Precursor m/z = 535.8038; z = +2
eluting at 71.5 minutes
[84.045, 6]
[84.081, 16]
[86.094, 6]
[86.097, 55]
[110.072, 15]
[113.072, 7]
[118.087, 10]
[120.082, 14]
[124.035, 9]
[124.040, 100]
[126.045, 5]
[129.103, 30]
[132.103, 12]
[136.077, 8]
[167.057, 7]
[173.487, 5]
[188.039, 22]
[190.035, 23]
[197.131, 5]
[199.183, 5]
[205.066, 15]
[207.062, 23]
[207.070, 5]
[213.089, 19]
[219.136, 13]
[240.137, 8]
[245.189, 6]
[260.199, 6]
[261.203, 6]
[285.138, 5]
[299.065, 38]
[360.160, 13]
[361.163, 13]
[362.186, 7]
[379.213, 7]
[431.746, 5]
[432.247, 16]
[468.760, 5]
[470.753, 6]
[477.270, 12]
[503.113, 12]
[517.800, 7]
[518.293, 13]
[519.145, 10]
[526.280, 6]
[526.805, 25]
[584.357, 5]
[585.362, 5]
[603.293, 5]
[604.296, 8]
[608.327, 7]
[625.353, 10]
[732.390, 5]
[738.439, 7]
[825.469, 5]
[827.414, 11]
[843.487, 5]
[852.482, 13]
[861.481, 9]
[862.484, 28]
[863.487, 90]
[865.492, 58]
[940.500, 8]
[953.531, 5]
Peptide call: QIHFVLNTV [0.95]
Mods: none
Molecular formula: C50H79N13O13
Calculated mass: 1069.5920 Da
Share of listed intensity explained: 23%
Cleavages seen: 6 of 8
Ions assigned:
[84.045, 6] = imm. Q-17
[84.081, 16] = unknown
[86.094, 6] = unknown
[86.097, 55] = imm. L/I
[110.072, 15] = imm. H
[113.072, 7] = unknown
[118.087, 10] = y1
[120.082, 14] = imm. F
[124.035, 9] = unknown
[124.040, 100] = unknown
[126.045, 5] = unknown
[129.103, 30] = unknown
[132.103, 12] = unknown
[136.077, 8] = unknown
[167.057, 7] = unknown
[173.487, 5] = unknown
[188.039, 22] = unknown
[190.035, 23] = unknown
[197.131, 5] = unknown
[199.183, 5] = unknown
[205.066, 15] = unknown
[207.062, 23] = unknown
[207.070, 5] = unknown
[213.089, 19] = unknown
[219.136, 13] = y2
[240.137, 8] = unknown
[245.189, 6] = unknown
[260.199, 6] = unknown
[261.203, 6] = unknown
[285.138, 5] = unknown
[299.065, 38] = unknown
[360.160, 13] = unknown
[361.163, 13] = unknown
[362.186, 7] = b3-17
[379.213, 7] = b3
[431.746, 5] = unknown
[432.247, 16] = unknown
[468.760, 5] = b8-17^2
[470.753, 6] = unknown
[477.270, 12] = b8^2
[503.113, 12] = unknown
[517.800, 7] = unknown
[518.293, 13] = unknown
[519.145, 10] = unknown
[526.280, 6] = b4
[526.805, 25] = p-18^2
[584.357, 5] = unknown
[585.362, 5] = unknown
[603.293, 5] = unknown
[604.296, 8] = unknown
[608.327, 7] = b5-17
[625.353, 10] = b5
[732.390, 5] = unknown
[738.439, 7] = b6
[825.469, 5] = unknown
[827.414, 11] = unknown
[843.487, 5] = unknown
[852.482, 13] = b7
[861.481, 9] = unknown
[862.484, 28] = unknown
[863.487, 90] = unknown
[865.492, 58] = unknown
[940.500, 8] = unknown
[953.531, 5] = b8

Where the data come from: Organism of origin: Homo sapiens. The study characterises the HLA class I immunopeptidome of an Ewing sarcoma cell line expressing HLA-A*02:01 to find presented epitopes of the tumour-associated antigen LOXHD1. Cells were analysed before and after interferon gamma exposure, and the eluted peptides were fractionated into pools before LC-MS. The workflow contained no protease digestion step. Fragmentation by HCD; spectra measured on Orbitrap Fusion.